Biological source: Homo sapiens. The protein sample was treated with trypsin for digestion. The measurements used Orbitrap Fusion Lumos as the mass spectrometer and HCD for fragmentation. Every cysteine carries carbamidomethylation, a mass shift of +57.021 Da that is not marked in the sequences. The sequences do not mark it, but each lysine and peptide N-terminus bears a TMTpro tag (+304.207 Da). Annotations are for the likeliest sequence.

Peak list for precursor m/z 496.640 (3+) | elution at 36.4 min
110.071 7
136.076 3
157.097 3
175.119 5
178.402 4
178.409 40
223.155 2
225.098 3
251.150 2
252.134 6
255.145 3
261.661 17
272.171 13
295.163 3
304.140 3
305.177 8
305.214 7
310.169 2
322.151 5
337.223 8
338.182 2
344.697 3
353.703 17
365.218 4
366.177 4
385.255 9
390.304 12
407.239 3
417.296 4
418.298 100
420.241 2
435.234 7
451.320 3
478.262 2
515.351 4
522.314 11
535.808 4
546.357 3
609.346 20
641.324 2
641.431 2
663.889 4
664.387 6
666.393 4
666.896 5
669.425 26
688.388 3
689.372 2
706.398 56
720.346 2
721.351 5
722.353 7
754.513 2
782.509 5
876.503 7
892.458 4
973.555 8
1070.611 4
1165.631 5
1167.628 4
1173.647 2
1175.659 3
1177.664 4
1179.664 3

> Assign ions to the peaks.
110.071 Imm-H, 175.119 y1, 223.155 HL-28 internal, 225.098 SH internal, 251.150 HL internal, 252.134 PPG internal, 255.145 y2-17, 261.661 y4^2, 272.171 y2, 304.140 PSH-18 internal, 305.177 y5^2, 305.214 intact tag, 322.151 PSH internal, 338.182 SHL internal, 344.697 y6-18^2, 353.703 y6^2, 365.218 PPGL internal, 385.255 y3, 390.304 a1, 418.298 b1, 435.234 LPSH internal, 515.351 b2, 522.314 y4, 535.808 y10^2, 609.346 y5, 641.431 a4, 669.425 b4, 688.388 y6-18, 689.372 y6-17, 706.398 y6, 754.513 a5, 782.509 b5, 876.503 y8, 973.555 y9, 1070.611 y10

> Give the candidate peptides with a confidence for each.
  LPPGLPSHLPR (confidence 0.99)

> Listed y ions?
y1, y2, y3, y4, y5, y6, y8, y9 and y10.